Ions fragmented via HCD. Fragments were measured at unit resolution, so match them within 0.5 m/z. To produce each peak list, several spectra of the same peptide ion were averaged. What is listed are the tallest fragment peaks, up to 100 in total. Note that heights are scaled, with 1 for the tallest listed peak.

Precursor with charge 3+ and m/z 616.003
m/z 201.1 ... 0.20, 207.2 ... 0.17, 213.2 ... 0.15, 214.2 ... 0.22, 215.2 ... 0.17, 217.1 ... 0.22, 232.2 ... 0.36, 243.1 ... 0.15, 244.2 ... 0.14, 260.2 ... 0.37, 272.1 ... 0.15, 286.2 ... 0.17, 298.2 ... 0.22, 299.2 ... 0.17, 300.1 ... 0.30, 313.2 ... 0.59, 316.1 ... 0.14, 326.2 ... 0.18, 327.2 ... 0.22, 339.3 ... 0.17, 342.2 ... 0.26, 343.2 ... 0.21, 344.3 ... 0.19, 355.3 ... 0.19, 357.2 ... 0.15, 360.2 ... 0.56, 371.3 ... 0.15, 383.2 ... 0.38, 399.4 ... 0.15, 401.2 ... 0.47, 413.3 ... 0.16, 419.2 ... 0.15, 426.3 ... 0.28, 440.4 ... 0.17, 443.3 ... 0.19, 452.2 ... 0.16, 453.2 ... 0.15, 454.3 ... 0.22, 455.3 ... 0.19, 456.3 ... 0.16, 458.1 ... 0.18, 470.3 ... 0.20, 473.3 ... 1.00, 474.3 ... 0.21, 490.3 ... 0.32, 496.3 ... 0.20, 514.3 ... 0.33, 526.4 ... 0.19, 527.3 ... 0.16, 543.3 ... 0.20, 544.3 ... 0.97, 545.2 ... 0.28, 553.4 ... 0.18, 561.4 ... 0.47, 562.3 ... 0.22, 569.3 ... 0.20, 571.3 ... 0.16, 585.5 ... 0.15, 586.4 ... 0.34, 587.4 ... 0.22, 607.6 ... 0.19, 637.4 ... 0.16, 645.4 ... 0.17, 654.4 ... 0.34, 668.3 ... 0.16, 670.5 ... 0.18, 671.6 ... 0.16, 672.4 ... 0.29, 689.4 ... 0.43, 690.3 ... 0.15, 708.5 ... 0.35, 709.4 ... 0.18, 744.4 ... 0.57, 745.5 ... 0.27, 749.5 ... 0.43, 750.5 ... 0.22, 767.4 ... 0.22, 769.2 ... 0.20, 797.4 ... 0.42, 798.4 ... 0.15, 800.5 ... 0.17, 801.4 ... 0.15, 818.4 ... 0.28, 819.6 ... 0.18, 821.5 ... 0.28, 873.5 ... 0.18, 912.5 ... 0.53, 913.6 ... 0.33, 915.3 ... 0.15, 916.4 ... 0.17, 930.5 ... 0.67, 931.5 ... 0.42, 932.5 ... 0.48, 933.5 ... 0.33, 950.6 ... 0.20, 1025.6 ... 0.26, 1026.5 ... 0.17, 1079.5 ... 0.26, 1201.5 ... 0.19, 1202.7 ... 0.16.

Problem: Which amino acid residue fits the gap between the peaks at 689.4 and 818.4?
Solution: Between the peaks lies a gap of 129.0, matching glutamate (E), for which the residue mass is 129.0.

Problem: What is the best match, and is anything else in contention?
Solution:
1) ALQILDLFNEQATELK	very strong

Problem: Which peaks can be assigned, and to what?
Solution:
260.2: y2
313.2: b3
371.3: y3-H2O
426.3: b4
473.3: y4-NH3
474.3: y4-NH3 13C
490.3: y4
543.3: y5-H2O
544.3: y5-NH3
545.2: y5-NH3 13C
561.4: y5
562.3: y5 13C
637.4: b6-NH3
654.4: b6 or y11++
672.4: y6-NH3
689.4: y6
690.3: y6 13C
749.5: b7-H2O
767.4: b7 or y13++
800.5: y7-H2O
818.4: y7
819.6: y7 13C
932.5: y8
933.5: y8 13C
1079.5: y9

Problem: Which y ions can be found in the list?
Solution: y2, y4, y5, y6, y7, y8 and y9.

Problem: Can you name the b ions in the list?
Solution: b3 and b4.